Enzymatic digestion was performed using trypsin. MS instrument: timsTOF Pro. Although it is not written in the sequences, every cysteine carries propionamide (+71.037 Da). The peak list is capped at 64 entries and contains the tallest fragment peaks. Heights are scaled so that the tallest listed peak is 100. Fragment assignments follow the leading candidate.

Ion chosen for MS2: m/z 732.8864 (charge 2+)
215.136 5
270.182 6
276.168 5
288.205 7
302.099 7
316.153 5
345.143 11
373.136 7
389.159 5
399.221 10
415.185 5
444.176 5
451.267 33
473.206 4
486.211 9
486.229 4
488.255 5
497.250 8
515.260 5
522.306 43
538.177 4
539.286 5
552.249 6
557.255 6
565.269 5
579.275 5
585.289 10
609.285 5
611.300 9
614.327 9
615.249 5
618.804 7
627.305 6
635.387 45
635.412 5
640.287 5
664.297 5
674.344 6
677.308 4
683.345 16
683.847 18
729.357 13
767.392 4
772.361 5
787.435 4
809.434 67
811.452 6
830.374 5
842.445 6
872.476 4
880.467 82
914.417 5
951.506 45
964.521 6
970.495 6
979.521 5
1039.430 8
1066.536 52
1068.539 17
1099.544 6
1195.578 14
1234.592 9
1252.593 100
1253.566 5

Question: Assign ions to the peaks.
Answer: 288.205 y2 +IR, 451.267 y3 +Y, 522.306 y4 +A, 635.387 y5 +I, 809.434 y6 +C, 880.467 y7 +A, 951.506 y8 +A, 1066.536 y9 +D, 1195.578 y10 +E, 1252.593 y11 +G, 683.345 y12++ +I, 270.182 b3 +VIG, 399.221 b4 +E, 585.289 b6 +DA, 830.374 b8 +AC, 1234.592 y11-H2O, 674.344 y12-H2O++, 302.099 int GED, 373.136 int GEDA, 415.185 int IGED, 683.847 y12++ isotope

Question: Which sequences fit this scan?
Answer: VIGEDAACIAYIR (almost certain, 99%)